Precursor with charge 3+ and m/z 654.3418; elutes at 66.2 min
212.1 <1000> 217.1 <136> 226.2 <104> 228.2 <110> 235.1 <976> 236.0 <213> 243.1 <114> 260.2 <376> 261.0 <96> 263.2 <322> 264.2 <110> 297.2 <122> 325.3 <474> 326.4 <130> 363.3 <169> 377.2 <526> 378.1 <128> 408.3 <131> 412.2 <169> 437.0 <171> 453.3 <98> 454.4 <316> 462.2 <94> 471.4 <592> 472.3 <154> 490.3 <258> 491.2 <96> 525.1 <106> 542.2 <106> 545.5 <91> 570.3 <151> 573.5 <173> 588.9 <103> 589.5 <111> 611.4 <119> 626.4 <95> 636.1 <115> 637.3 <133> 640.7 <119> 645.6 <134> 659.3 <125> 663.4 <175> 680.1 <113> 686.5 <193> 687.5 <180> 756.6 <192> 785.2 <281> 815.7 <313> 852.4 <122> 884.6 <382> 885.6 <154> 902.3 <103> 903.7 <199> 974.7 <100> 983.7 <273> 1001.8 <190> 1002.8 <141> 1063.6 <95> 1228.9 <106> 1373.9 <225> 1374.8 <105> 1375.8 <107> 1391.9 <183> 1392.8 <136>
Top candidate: DFNLPQHPLIESVPNLQ, probability 99%
Molecular formula: C89H137N23O27
Share of listed intensity explained: 30%
Bond coverage: 7 of 16
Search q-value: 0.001
Protein: Small ribosomal subunit protein eS10y (RPS10B, Q9FFS8)
Organism: Arabidopsis thaliana
Observed mass: 1960.004 Da
Cleavage: one end was not made by the enzyme
Fragment matches:
235.1 → a2
260.2 → y2
263.2 → b2
377.2 → b3
378.1 → b3 iso1
471.4 → y4
490.3 → b4
491.2 → b4 iso1
570.3 → y5 or b5-NH3
852.4 → b7
1391.9 → b12
1392.8 → b12 iso1

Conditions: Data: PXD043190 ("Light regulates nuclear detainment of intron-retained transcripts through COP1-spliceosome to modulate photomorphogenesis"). The biological material was derived from Arabidopsis thaliana. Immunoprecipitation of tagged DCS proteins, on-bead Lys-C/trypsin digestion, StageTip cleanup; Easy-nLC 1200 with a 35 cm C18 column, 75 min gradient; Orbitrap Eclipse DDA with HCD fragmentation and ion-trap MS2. Sample conditions: genotype: DCS4 overexpression (Flag tag); treatment: immunoprecipitation bait DCS4 (Flag tag). The protease used was trypsin. The method of fragmentation was HCD. Fragments were measured at unit resolution, so match them within 0.5 m/z.